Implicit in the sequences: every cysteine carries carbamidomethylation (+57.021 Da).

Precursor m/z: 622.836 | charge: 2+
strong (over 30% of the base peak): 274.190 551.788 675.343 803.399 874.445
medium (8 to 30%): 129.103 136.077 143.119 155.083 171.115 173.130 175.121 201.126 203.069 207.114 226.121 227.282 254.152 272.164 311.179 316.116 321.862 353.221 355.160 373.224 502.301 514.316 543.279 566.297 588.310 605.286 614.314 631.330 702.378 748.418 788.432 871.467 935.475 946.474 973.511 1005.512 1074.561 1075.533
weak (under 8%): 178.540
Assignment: GITVAQSSQPTR
Estimated probability: 99%
PTMs: none
Intensity explained: 48%
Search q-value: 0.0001
Order taken from the database: G1-I2, S8-Q9, P10-T11
Fragment assignments:
ion	m/z
a2	143.119
b2	171.115
TV-CO internal	173.130
y1	175.121
TV internal	201.126
QP internal	226.121
b3-H2O	254.152
b3	272.164
b4-H2O	353.221
y3	373.224
y5	588.310
parent-NH3^2	614.314
y6	675.343
y7	803.399
y8	874.445
y9	973.511
y10	1074.561

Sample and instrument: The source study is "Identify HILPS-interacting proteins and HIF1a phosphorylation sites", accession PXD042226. The sample was taken from Homo sapiens. Conditions of this sample: material: RNA pull-down eluate; treatment: bait: biotinylated sense HILPS RNA. The protease here was trypsin. Measured on Q Exactive (HCD).